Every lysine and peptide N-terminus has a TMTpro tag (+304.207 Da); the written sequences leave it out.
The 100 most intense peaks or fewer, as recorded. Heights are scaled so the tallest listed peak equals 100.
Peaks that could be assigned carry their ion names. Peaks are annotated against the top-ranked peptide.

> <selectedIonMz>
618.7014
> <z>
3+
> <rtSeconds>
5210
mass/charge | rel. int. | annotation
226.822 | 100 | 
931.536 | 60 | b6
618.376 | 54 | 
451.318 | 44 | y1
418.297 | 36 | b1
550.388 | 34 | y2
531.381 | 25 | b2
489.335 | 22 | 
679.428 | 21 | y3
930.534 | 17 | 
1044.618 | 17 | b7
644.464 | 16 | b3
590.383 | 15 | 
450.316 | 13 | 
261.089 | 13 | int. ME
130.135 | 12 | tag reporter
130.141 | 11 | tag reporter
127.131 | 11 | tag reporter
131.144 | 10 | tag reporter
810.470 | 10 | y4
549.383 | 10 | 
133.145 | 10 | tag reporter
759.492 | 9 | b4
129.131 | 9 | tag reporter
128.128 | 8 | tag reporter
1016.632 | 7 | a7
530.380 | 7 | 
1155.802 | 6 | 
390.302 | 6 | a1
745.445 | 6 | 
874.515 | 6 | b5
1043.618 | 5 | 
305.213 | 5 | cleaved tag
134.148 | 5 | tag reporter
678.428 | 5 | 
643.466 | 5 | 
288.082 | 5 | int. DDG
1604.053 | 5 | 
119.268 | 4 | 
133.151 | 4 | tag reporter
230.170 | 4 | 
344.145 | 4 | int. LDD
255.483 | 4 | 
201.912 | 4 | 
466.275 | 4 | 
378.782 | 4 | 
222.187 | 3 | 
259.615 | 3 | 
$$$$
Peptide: ILLDDGLMEVK, secure, 99%
Formula: C71[13C]14H146N14[15N]4O24S
Precursor mass error: -0.3 ppm
Protein: Pyruvate kinase (pykA, Q6MLB5)
Location: 124-134
Species: Bdellovibrio bacteriovorus
Order not fixed by the main ion series: none

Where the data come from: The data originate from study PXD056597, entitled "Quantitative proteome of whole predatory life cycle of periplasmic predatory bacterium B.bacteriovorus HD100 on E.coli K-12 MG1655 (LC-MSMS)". Organism of origin: Bdellovibrio bacteriovorus HD100. The sample: strain: HD100 and K-12 MG1655; material: cell pellet; genotype: wild type; medium: Ca/HEPES buffer. The digestion used trypsin. The instrument was Orbitrap Fusion Lumos.